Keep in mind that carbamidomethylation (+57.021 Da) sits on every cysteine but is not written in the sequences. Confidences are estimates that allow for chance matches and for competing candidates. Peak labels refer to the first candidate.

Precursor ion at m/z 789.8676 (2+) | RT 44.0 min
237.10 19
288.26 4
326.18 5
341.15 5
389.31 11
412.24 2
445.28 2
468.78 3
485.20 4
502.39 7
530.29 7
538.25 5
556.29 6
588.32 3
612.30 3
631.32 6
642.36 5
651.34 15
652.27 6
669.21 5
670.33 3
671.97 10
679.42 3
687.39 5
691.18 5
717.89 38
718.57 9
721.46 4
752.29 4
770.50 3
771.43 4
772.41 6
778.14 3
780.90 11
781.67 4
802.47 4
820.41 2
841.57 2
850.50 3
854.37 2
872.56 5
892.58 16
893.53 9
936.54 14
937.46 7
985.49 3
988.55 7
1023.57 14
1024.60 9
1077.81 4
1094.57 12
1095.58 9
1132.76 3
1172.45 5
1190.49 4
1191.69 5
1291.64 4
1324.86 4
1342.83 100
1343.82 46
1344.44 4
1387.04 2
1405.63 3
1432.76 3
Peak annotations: y2+ +LR = 288.26 | y3+ +T = 389.31 | y4+ +I = 502.39 | y5+ +E = 631.32 | y7+ +TC = 892.58 | y8+ +M = 1023.57 | y9+ +A = 1094.57 | y12++ +PDQ = 717.89 | b5+ = 485.20 | b6+ +A = 556.29 | b7+ +M = 687.39 | b11+ = 1190.49 | b12+ +T = 1291.64 | b6-H2O+ = 538.25 | b8-H2O+ = 770.50 | b8-NH3+ = 771.43 | b11-H2O+ = 1172.45 | precursor-H2O++ = 780.90 | y7+ iso1 = 893.53 | y8+ iso1 = 1024.60 | y9+ iso1 = 1095.58
Candidates:
#1 GSPDQAMTCEITLR 99%
Chemical formula: C63H107N19O24S2
Precursor error: +1.8 ppm
Cleavages seen: 8 of 13
Protein: 30S ribosomal protein S30 (H641_02287, U1FF52)
Position in protein: 48-61
Measured neutral mass: 1577.721 Da
Residues whose order the peaks leave open: G1-S2, P3-Q5, T8-C9, L13-R14

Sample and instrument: Species sampled: Cutibacterium granulosum DSM 20700. Proteins were subjected to digestion with trypsin. The mass spectrometer used was Orbitrap Fusion Lumos, with CID as the fragmentation method. Fragments were measured at unit resolution, so match them within 0.5 m/z.